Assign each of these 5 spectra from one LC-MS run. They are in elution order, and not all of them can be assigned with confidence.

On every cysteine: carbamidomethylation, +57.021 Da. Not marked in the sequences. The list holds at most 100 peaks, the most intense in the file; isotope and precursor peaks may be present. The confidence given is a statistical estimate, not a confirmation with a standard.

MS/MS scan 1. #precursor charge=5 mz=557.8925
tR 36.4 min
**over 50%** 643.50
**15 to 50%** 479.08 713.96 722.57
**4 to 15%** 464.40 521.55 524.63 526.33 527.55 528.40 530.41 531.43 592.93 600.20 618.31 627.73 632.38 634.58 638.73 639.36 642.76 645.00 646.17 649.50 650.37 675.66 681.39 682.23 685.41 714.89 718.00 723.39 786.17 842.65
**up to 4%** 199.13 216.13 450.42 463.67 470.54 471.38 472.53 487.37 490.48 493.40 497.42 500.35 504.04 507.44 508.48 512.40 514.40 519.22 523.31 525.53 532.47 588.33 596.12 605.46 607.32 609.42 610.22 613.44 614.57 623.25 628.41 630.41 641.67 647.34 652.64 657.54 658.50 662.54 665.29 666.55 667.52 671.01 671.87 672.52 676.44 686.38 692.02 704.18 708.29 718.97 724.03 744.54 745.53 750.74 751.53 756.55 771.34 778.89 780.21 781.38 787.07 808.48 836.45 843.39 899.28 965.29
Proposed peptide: SKTSNKPLMIIHHLDECPHSQALK at M+1 90%; alternatively SKTSN[Deamidated]KPLMIIHHLDECPHSQALK 5%
The extra dalton could be deamidation or an isotope peak.
Assigned peaks for the first candidate: 216.13 b2 | 479.08 y12^3 | 643.50 y16^3 | 649.50 y11^2 | 713.96 y18^3 | 718.00 y12^2

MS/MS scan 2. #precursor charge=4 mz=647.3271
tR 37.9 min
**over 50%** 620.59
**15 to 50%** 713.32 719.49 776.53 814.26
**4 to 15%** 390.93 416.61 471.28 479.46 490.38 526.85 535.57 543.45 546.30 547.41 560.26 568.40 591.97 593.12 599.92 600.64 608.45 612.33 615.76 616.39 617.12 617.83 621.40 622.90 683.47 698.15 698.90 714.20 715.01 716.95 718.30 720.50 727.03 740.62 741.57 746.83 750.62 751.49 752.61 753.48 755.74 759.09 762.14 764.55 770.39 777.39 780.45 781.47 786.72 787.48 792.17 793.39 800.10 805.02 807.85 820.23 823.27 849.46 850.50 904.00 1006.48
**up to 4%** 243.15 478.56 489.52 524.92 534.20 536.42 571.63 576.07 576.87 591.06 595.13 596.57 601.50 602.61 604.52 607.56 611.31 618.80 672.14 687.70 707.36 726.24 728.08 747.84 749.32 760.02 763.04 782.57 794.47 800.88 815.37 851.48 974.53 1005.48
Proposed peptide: TSNKPLM[Oxidation]IIHHLDECPHSQ[Deamidated]ALK 65%; alternatively TSNKPLM[Oxidation]IIHHLDECPHSQALK at M+1 10%
The extra dalton could be deamidation or an isotope peak.
Assigned peaks for the first candidate: 718.30 y12^2 | 719.49 y18^3 | 759.09 b13^2 | 776.53 b20^3 | 781.47 y7 | 786.72 y13^2 | 814.26 b21^3 or b14-H2O^2

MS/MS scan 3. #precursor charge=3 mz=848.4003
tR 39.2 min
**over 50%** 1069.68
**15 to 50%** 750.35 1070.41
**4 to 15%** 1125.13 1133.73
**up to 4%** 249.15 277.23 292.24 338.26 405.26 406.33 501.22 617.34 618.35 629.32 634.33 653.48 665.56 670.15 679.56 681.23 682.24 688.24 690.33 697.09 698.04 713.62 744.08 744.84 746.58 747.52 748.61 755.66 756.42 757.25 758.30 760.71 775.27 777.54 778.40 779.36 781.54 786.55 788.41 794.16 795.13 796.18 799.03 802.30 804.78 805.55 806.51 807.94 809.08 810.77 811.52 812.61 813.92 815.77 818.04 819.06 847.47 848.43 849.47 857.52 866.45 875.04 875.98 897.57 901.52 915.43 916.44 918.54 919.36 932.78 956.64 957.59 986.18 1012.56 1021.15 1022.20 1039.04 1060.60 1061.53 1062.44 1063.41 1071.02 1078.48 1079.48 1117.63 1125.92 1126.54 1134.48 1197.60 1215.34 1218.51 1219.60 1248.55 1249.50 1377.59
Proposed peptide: LYQPEYQEVSTEEQREEISGK at M+1 35%; alternatively LYQ[Deamidated]PEYQEVSTEEQREEISGK 20%; alternatively LYQPEYQ[Deamidated]EVSTEEQREEISGK 20%; alternatively LYQPEYQEVSTEEQ[Deamidated]REEISGK 10%
Assigned peaks for the first candidate: 405.26 b3 | 406.33 b3 13C | 697.09 y12^2 | 713.62 y18^3 | 750.35 y19-H2O^3 or y19-NH3^3 | 875.04 y15^2 | 956.64 y16^2 | 1069.68 y18^2 | 1070.41 b17^2 | 1133.73 y19^2

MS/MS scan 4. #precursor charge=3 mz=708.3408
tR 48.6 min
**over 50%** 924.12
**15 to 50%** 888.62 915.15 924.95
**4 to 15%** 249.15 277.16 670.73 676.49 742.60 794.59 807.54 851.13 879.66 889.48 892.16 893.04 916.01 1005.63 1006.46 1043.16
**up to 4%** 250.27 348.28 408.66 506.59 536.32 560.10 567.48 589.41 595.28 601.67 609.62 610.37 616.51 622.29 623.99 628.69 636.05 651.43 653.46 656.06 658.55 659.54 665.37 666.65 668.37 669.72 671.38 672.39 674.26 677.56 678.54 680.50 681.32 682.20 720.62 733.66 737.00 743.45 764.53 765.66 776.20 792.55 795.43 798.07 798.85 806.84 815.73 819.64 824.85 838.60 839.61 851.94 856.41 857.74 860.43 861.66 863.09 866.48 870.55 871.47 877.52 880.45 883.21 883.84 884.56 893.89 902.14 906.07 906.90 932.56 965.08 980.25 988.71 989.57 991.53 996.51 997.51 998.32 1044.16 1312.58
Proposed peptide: LYAYEPADTALLLDNM[Oxidation]KK + a calcium ion in place of two protons (+37.947 Da) (site open) 90%
Assigned peaks: 249.15 a2 | 277.16 b2 | 348.28 b3 | 536.32 y4 | 616.51 y16^3 | 623.99 b11^2 | 671.38 b12-H2O^2 | 680.50 b12^2 | 794.59 b14^2 | 798.07 y14-H2O^2 | 860.43 y7-NH3 | 888.62 y15^2 | 915.15 y16-H2O^2 | 924.12 y16^2 | 996.51 y17-H2O^2 | 1005.63 y17^2

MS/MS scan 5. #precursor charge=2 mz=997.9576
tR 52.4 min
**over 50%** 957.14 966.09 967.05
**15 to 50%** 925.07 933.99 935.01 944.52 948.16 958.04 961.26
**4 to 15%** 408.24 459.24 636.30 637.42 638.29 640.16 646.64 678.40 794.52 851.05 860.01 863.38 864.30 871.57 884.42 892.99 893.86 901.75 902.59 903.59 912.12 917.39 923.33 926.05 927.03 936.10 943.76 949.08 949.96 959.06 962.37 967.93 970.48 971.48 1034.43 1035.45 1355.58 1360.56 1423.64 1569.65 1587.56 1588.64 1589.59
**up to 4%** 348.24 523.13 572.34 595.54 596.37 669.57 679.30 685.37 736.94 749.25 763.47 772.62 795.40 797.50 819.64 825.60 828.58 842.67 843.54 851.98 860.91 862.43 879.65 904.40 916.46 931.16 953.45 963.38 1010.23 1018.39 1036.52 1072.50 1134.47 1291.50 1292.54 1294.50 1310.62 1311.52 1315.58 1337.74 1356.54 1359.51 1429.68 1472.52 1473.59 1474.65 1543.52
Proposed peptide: LYAYEPADTALLLDNM[Oxidation]K plus a calcium ion in place of two protons (+37.947 Da), site not determined 40%
Assigned peaks: 348.24 b3 | 408.24 y3 | 523.13 y4 | 636.30 y5 | 640.16 b5 | 678.40 y12^2 | 749.25 y6 | 862.43 y7 | 916.46 y8-NH3 | 961.26 b8 | 962.37 b8 13C | 1034.43 y9 | 1035.45 y9 13C | 1355.58 y12 | 1356.54 y12 13C | 1359.51 b12 | 1360.56 b12 13C | 1472.52 b13 | 1473.59 b13 13C | 1569.65 b14-H2O | 1587.56 b14 | 1588.64 b14 13C

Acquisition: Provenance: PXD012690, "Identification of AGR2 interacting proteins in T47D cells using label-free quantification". Sampled organism(s): Homo sapiens. Recorded for this sample: strain: T47D; material: cell lysate pull-down eluate; medium: DMEM high glucose with 10% fetal bovine serum. The sample was digested using trypsin. The mass spectrometer used was LTQ Orbitrap Velos, with CID as the fragmentation method. MS2 resolution: low (0.5 m/z tolerance).